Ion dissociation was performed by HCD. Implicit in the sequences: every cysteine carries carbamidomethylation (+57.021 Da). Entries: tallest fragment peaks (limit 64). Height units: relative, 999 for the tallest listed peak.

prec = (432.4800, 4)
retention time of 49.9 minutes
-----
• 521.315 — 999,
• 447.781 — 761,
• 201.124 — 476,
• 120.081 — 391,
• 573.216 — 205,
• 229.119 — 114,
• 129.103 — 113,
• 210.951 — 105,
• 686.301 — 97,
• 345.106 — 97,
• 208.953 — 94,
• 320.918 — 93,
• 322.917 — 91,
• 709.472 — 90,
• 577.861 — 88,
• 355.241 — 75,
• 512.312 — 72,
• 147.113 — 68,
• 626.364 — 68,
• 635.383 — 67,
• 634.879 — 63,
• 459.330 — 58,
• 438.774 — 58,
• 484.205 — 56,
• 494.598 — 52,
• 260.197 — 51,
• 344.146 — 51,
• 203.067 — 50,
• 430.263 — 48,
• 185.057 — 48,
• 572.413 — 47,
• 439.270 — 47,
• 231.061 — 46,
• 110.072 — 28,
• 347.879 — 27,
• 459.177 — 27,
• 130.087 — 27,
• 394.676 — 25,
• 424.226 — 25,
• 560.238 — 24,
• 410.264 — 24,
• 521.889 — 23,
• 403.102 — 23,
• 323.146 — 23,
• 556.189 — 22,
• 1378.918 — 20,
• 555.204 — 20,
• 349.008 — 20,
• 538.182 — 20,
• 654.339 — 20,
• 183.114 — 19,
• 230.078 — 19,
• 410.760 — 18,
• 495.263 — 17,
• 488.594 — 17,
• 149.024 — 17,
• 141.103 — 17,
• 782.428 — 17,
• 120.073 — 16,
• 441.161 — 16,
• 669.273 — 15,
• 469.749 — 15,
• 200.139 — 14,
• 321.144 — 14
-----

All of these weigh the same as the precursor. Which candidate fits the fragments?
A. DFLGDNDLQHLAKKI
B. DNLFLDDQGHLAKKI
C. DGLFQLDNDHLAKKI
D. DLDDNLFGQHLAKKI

D, namely DLDDNLFGQHLAKKI. b and y ions matched: 5 for A, 7 for B, 5 for C and 15 for D.

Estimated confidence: 90%
Interpreted peaks:
110.072,Imm-H
120.081,Imm-F
200.139,int. AK
201.124,a2
203.067,int. DD-CO
229.119,b2
230.078,int. DN
231.061,int. DD
260.197,y2
323.146,int. GQH
344.146,b3
345.106,int. DDN
347.879,y9+++
355.241,y6++
410.760,y7-NH3++
439.270,y8-NH3++
441.161,b4-H2O
447.781,y8++
459.177,b4
459.330,y4
521.315,y9++
555.204,b5-H2O
556.189,b5-NH3
572.413,y5
573.216,b5
577.861,y10++
626.364,y11-NH3++
634.879,y11++
635.383,y11++ 13C
669.273,b6-NH3
686.301,b6
709.472,y6